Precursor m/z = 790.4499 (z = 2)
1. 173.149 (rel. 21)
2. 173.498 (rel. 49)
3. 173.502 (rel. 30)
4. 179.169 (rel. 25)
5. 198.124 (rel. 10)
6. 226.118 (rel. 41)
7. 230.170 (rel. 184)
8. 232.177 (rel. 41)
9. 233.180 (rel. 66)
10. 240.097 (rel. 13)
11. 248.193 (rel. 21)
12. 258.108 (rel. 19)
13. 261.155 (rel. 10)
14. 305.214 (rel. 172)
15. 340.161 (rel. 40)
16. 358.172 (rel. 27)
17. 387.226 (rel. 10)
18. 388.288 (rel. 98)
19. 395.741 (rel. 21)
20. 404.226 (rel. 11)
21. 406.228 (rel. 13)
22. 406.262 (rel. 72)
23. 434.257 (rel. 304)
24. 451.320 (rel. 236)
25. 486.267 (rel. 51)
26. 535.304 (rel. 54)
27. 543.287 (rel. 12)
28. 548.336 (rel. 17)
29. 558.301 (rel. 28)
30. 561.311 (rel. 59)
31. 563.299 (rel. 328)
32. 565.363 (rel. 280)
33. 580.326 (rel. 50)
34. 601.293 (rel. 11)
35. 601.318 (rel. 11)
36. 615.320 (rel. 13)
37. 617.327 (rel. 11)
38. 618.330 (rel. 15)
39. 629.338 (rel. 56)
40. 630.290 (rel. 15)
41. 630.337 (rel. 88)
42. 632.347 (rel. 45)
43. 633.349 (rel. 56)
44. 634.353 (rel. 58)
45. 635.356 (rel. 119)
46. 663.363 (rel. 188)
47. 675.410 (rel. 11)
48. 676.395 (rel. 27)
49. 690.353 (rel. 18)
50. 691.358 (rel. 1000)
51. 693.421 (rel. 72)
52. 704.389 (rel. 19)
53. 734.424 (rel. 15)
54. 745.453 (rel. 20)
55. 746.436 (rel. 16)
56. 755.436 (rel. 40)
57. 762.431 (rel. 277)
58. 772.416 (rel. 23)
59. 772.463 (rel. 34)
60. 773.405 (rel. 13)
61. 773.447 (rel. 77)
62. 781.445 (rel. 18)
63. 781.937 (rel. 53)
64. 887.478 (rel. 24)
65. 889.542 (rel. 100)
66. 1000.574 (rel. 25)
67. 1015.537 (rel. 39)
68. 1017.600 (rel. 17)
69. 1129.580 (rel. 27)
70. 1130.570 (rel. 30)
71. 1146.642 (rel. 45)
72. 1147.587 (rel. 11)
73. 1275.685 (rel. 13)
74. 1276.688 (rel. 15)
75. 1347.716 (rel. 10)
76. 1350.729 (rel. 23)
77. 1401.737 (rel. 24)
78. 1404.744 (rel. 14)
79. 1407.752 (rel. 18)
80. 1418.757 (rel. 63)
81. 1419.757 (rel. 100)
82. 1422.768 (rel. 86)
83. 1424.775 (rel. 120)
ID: (tmtpro)-EEQVPQNK(tmtpro)
Posterior probability: 99%
PTMs: a TMTpro tag on the N-terminus and a TMTpro tag on K8
Chemical formula: C56[13C]14H116N14[15N]4O22
Matched intensity: 61%
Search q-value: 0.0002
Neutral mass: 1578.885 Da
Peak identities: 451.320 y(1), 565.363 y(2), 693.421 y(3), 395.741 y(4)^2+, 889.542 y(5), 1017.600 y(6), 1146.642 y(7), 434.257 b(1), 563.299 b(2), 691.358 b(3), 887.478 b(5), 1015.537 b(6), 1129.580 b(7), 548.336 y(2)-17, 675.410 y(3)-18, 676.395 y(3)-17, 772.463 y(4)-18, 773.447 y(4)-17, 387.226 y(4)-17^2+, 1000.574 y(6)-17, 772.416 b(4)-18, 773.405 b(4)-17, 406.262 a(1), 535.304 a(2), 663.363 a(3), 781.445 precursor-18^2+, 781.937 precursor-17^2+, 198.124 internal PQ-28, 226.118 internal PQ, 240.097 internal EQ-18, 258.108 internal EQ, 340.161 internal PQN, 305.214 intact tag

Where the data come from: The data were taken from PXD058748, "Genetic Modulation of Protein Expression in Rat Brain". Sample species: Rattus norvegicus. Experimental condition: material: whole brain. Proteins were subjected to digestion with trypsin. The mass spectrometer used was Orbitrap Fusion, with HCD as the fragmentation method.